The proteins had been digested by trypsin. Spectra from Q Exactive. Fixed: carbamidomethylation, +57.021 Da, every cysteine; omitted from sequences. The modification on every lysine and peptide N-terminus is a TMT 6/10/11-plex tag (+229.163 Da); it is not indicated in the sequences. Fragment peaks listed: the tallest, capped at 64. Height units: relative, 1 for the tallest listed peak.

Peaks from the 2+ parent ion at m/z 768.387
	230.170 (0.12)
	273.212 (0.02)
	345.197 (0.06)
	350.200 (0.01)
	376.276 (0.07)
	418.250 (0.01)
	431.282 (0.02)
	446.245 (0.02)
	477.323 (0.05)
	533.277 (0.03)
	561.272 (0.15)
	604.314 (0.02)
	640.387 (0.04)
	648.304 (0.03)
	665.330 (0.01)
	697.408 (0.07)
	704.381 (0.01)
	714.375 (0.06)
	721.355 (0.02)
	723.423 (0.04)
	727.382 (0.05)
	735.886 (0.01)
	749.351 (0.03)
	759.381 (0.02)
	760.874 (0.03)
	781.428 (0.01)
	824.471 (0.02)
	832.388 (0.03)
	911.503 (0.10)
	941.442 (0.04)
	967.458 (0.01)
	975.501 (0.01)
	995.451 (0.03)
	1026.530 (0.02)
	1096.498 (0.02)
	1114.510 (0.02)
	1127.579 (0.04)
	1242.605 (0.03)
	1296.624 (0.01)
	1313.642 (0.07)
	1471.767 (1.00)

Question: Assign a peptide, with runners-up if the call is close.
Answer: DTDSTM(+15.99)YTK - almost certain, 99%

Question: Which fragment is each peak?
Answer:
230.170 → intact tag
345.197 → b1
376.276 → y1
418.250 → a2
446.245 → b2
477.323 → y2
533.277 → a3
561.272 → b3
640.387 → y3
648.304 → b4
721.355 → a5
723.423 → y4-64
749.351 → b5
759.381 → prec-18^2+
824.471 → y5-64
832.388 → b6-64
911.503 → y6-64
975.501 → y6
995.451 → b7-64
1026.530 → y7-64
1096.498 → b8-64
1127.579 → y8-64

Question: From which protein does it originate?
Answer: Phage protein (NCTC13131_01216, A0A8S1I7F5), residues 231 to 239 (other genes whose proteins hold it: 5).

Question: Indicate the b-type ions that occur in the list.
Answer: b1, b2, b3, b4 and b5.

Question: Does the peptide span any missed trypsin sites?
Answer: It has none.

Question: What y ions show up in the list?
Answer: y1, y2, y3 and y6.